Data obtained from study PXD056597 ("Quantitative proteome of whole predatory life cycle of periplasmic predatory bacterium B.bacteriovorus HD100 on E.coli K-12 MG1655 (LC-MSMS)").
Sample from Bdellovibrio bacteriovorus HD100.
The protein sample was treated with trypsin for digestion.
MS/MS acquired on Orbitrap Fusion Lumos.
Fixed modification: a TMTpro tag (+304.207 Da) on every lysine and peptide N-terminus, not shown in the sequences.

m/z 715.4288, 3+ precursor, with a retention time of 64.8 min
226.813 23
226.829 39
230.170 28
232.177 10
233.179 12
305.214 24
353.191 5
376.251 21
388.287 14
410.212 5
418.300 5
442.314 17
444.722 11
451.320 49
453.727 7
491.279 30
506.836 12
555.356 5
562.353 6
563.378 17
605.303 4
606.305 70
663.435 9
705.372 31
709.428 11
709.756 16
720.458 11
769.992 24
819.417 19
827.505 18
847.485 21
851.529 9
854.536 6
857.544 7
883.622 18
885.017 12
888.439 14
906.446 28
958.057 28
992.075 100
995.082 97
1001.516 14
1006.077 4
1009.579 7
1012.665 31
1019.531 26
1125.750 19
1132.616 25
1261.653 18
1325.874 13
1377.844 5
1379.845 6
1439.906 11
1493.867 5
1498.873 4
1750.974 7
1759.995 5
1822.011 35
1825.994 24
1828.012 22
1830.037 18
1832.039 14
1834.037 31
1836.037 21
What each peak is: 606.31 is b3, 451.32 is y1, 705.37 is b4, 1012.67 is y3, 491.28 is b2, 906.45 is b6, 1019.53 is b7, 1132.62 is b8, 769.99 is y8^2+, 305.21 is cleaved tag, 376.25 is b1, 847.49 is b10^2+, 1125.75 is y4, 819.42 is b5, 1261.65 is b9, 827.51 is y9^2+, 883.62 is y2, 563.38 is y4^2+, 442.31 is y2^2+, 709.76 is prec-NH3^3+, 888.44 is b6-H2O, 1001.52 is b7-H2O, 1325.87 is y6, 506.84 is y3^2+, 885.02 is y10^2+, 709.43 is prec-H2O^3+, 1439.91 is y7, 720.46 is y7^2+, 663.44 is y6^2+, 562.35 is internal-EK
Proposed sequence: ADDVNSLIEKK, probability 99%
Modifications: only the fixed ones | Precursor mass error: -1.1 ppm | Share of listed intensity explained: 50% | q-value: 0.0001 | Neutral mass: 2143.265 Da